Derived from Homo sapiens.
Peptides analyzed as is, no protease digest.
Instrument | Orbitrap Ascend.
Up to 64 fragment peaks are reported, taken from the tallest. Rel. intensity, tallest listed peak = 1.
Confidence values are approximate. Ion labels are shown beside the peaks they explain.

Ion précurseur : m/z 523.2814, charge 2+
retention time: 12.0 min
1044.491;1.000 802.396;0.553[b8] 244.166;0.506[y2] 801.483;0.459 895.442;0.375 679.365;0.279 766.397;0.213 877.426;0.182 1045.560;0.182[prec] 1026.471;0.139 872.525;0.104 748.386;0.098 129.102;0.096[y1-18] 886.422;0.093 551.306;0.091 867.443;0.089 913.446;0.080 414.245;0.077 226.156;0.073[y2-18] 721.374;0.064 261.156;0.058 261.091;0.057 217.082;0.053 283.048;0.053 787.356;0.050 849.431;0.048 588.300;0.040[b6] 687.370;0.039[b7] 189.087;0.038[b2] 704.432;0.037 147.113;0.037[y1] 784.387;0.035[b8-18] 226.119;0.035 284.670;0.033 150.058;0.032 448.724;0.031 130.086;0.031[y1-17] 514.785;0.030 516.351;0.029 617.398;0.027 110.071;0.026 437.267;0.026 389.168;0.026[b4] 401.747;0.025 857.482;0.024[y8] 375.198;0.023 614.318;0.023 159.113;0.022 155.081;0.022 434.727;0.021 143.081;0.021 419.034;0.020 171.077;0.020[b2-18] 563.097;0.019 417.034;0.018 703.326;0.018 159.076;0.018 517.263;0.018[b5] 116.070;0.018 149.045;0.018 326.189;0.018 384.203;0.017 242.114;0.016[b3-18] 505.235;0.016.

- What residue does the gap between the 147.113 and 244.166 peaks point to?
  Difference 97.053, in line with proline (P) (residue mass 97.053).

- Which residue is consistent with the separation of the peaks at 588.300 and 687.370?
  Subtraction gives 99.070, which matches the residue mass of valine (V) (99.068).

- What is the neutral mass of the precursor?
  The m/z less the proton mass (1.00728), all multiplied by 2, is 1044.548 Da.

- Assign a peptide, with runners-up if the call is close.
  STAEKAVDPK, 99%

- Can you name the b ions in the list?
  b2, b4, b5, b6, b7 and b8.

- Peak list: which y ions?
  y1, y2 and y8.